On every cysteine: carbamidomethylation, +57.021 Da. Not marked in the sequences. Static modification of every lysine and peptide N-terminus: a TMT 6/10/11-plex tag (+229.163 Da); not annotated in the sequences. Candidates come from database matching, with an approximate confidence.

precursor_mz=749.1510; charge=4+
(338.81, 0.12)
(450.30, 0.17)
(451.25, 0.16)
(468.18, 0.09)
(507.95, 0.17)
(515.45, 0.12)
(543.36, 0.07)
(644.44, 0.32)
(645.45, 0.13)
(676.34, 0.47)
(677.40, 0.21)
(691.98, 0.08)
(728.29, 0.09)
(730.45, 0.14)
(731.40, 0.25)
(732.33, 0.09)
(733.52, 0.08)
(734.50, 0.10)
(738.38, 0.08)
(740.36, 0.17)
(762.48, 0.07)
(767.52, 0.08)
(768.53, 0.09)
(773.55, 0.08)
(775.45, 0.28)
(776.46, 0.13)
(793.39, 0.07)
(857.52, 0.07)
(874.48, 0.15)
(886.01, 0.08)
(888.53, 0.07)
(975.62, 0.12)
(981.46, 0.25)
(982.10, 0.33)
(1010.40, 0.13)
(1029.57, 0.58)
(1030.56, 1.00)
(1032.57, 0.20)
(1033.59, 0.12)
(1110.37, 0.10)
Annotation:
mz,ion
676.34,y5
644.44,b4
775.45,y6
981.46,y17(2+)
677.40,y5 M+1
1032.57,b8
451.25,y3
874.48,y7
645.45,b4 M+1
1010.40,y18(2+)
776.46,y6 M+1
1033.59,b8 M+1
975.62,b7
338.81,y5(2+)
515.45,a3
1110.37,b19(2+)
543.36,b3
888.53,b6
857.52,y7-17
Match: TVLTPFSGPPTSQADLDYVVPQIYR (confidence 90%)
PTMs: only the fixed ones
Elemental formula: C135[13C]4H214N31[15N]O41
Theoretical neutral mass: 2992.5749 Da
Explained intensity: 45%
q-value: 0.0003
Protein match: GPI ethanolamine phosphate transferase 3, catalytic subunit (PIGO, Q8TEQ8)
Residues the ladder does not order: T1-L3, P5-F6, P9-Y18, P21-Q22, I23-R25

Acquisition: Origin (species): Homo sapiens. Experimental condition: fraction: 18. Digestion enzyme: trypsin. Mass spectrometer: Orbitrap Fusion Lumos. Fragmentation method: CID. The fragment scans are low resolution (about ±0.5 m/z).